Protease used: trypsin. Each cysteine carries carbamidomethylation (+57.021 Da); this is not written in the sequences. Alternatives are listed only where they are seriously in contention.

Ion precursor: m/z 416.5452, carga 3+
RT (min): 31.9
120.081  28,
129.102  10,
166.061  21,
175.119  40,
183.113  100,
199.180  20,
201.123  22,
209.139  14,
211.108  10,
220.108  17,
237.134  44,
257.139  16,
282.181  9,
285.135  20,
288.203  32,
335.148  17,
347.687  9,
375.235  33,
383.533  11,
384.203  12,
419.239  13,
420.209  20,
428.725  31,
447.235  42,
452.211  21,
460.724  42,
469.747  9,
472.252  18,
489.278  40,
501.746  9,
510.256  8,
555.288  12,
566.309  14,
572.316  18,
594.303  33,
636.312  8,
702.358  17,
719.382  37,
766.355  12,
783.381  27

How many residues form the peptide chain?
Residue count: 10.

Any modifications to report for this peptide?
Yes, oxidation on M6.

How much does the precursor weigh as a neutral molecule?
1246.614 Da, from (m/z − 1.00728) × 3.

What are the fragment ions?
175.119 is y1; 288.203 is y2; 375.235 is y3; 489.278 is y4; 636.312 is y5; 783.381 is y6; 460.724 is y7(2+); 510.256 is y8(2+); 472.252 is y4-NH3; 572.316 is y5-CH4SO; 719.382 is y6-CH4SO; 766.355 is y6-NH3; 428.725 is y7-CH4SO(2+); 452.211 is y7-NH3(2+); 501.746 is y8-NH3(2+); 211.108 is b2-H2O; 447.235 is b4-H2O; 594.303 is b5-H2O; 201.123 is a2; 209.139 is internal VH-CO; 237.134 is internal VH; 257.139 is internal HF-CO; 285.135 is internal HF; 384.203 is internal VHF; 120.081 is immonium F

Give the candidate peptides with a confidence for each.
EVVHFM[Oxidation]NSLR (confident)

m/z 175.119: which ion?
The peak at m/z 175.119 comes from y1, that is, the last residue (R), charge 1+.

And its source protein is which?
Snake venom 5'-nucleotidase (A0A8C6XAL5, Naja naja), residues 94 to 103 (shared; other genes: 1).